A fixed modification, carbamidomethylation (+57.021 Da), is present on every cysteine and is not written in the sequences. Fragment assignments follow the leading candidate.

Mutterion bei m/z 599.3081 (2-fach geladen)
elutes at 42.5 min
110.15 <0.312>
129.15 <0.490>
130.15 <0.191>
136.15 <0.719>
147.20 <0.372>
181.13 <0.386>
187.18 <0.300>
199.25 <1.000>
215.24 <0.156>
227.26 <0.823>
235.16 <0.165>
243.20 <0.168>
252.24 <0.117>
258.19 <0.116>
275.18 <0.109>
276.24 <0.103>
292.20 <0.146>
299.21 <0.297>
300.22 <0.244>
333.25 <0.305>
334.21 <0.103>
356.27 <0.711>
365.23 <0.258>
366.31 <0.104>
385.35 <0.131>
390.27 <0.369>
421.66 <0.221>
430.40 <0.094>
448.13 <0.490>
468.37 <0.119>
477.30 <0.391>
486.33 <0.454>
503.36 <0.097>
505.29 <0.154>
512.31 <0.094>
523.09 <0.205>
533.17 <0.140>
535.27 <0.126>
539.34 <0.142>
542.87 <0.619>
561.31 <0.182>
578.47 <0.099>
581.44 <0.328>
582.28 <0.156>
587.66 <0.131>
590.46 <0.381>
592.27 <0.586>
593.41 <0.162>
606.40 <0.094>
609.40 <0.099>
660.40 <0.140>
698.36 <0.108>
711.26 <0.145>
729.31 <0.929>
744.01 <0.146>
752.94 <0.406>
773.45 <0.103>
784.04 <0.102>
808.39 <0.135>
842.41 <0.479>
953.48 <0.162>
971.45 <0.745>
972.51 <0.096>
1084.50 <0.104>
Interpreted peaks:
* 110.15 = imm. H
* 129.15 = y1-H2O
* 147.20 = y1
* 199.25 = a2
* 227.26 = b2
* 258.19 = y2-H2O
* 276.24 = y2
* 333.25 = y3
* 356.27 = b3
* 365.23 = y7++
* 390.27 = y4
* 421.66 = y8++
* 486.33 = y9++
* 505.29 = y5
* 542.87 = y10++
* 590.46 = parent-H2O++
* 592.27 = y6
* 593.41 = y6 iso1
* 606.40 = b5
* 729.31 = y7
* 808.39 = b7
* 842.41 = y8
* 953.48 = y9-H2O
* 971.45 = y9
* 972.51 = y9 iso1
* 1084.50 = y10
Candidate sequences:
1. LLEIHSN(deam)GGEK, 0.99
PTMs: deamidation on N7; Chemical formula: C51H84N14O19; Calculated mass: 1196.6037 Da; Precursor error: -1.7 ppm; Matched intensity: 58%; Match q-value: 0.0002; Neutral mass: 1196.602 Da; Residues the ladder does not order: none

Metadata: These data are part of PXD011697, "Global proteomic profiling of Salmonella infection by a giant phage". Sample conditions: organism: Salmonella enterica serovar Typhimurium; material: cells; medium: M9CA medium with glucose. Digested with trypsin. For these measurements the instrument was Orbitrap Fusion Lumos. Fragment masses are of low resolution, good to about 0.5 m/z.